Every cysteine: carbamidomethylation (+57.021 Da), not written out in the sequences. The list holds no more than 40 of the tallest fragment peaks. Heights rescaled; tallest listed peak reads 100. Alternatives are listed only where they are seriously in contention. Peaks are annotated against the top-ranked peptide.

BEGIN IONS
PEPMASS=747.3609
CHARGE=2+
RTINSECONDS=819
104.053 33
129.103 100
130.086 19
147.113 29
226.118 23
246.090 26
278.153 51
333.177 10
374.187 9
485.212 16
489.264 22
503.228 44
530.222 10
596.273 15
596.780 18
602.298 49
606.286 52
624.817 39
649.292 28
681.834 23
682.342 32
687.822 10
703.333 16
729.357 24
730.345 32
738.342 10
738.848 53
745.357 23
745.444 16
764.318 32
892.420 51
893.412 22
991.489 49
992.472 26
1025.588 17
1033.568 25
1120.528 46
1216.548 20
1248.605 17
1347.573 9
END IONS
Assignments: immonium M 104.053; y1-H2O 129.103; y1-NH3 130.086; y1 147.113; b2 246.090; y2 278.153; b3 374.187; b4-H2O 485.212; b4 503.228; b5 602.298; y10 2+ 624.817; y5 649.292; y11 2+ 681.834; precursor-H2O 2+ 738.342; precursor-NH3 2+ 738.848; y6 764.318; y7 892.420; y8 991.489; y9 1120.528; b10 1216.548; y10 1248.605
Candidate peptides:
1. MNKEVKDNQEMK - 99%
Chemical formula: C60H104N18O22S2 | Calculated mass: 1492.7014 Da | Precursor mass error: +3.9 ppm | Intensity explained: 65% | Bonds covered: 9 of 11 | Organism: Homo sapiens | Measured neutral mass: 1492.707 Da

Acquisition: Organism(s): Homo sapiens. Experimental condition: extract: whole proteome; method: triplex SILAC (light/medium/heavy), basic reversed-phase fractionation, Q Exactive; silac mix: light DMSO, medium lenalidomide 1 uM, heavy lenalidomide 10 uM; fraction: 06. Enzyme: trypsin. Ions fragmented via HCD.